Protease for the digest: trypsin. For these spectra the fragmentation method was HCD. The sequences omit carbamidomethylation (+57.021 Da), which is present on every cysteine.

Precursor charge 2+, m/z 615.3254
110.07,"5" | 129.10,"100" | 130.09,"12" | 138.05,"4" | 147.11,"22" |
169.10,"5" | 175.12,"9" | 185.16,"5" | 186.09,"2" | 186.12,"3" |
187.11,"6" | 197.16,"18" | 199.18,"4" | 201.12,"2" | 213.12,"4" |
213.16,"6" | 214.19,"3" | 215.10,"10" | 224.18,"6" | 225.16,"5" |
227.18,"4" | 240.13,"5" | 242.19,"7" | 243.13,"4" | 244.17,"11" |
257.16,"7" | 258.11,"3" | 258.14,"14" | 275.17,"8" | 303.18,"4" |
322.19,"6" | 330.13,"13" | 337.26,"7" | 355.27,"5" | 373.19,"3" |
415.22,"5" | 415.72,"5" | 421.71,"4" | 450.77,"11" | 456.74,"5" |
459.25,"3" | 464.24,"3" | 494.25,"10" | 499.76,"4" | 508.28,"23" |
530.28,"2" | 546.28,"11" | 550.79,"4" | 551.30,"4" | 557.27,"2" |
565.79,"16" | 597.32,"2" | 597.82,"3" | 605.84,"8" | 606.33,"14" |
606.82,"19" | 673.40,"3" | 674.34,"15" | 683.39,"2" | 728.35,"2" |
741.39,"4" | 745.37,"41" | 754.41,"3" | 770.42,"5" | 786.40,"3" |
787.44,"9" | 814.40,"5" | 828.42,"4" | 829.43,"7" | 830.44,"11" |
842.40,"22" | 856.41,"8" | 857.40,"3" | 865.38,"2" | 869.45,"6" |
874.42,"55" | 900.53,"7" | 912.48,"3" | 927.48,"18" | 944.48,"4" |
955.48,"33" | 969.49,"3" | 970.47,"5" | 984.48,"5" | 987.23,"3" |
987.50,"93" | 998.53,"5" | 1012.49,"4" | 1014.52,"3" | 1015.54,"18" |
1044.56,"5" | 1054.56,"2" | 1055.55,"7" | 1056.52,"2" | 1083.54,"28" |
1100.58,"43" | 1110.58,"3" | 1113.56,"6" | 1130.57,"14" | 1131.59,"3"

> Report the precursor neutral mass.
A neutral mass of 1228.636 Da follows from (m/z − 1.00728) × 2.

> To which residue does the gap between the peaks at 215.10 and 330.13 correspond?
Difference 115.03, in line with aspartate (D) (residue mass 115.03).

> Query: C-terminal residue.
The residue is lysine (K).

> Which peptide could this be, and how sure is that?
VDDLNREIQK - 0.99

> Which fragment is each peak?
129.10 y1-H2O
130.09 y1-NH3
147.11 y1
187.11 a2
215.10 b2
257.16 y2-H2O
258.14 y2-NH3
275.17 y2
330.13 b3
421.71 b7++
450.77 y7++
499.76 y8-NH3++
508.28 y8++
565.79 y9++
606.82 prec-NH3++
673.40 y5
770.42 y6-NH3
787.44 y6
814.40 a7
842.40 b7
900.53 y7
927.48 a8
955.48 b8
998.53 y8-NH3
1015.54 y8
1055.55 a9
1083.54 b9
1113.56 y9-NH3
1130.57 y9
Another precursor seems to contribute: KLLEAQSHFR, 2+, precursor 614.84. Ions: y1 175.12, b2 242.19, y2 322.19, b3 355.27, y3 459.25, y4 546.28, y5 674.34, y6 745.37, y7 874.42, y8 987.50, y9 1100.58